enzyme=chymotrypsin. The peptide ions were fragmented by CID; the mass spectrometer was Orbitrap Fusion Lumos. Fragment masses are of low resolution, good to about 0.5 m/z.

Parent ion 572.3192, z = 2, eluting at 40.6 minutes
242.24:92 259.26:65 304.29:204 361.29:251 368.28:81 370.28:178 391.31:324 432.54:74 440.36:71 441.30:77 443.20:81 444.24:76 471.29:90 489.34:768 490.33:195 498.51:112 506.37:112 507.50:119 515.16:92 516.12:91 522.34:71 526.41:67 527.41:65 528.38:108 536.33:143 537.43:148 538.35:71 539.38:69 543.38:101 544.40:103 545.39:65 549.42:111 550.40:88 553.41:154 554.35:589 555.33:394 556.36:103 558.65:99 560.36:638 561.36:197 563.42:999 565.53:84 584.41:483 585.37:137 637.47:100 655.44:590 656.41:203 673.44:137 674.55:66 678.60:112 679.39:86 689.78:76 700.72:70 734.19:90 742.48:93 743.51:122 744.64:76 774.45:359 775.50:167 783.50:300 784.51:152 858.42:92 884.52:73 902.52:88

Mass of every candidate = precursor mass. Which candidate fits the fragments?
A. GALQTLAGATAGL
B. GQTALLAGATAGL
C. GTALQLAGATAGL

(A)

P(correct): 99%
Annotated peaks: 563.42 prec-H2O++, 489.34 y6+, 560.36 y7+, 655.44 b7+, 584.41 b6+, 774.45 y9+, 783.50 b9+, 361.29 y4+, 656.41 b7+ isotope, 561.36 y7+ isotope, 490.33 y6+ isotope, 370.28 b4+, 775.50 y9+ isotope, 784.51 b9+ isotope, 585.37 b6+ isotope, 673.44 y8+, 637.47 b7-H2O+, 242.24 b3+, 471.29 b5+, 902.52 y10+, 674.55 y8+ isotope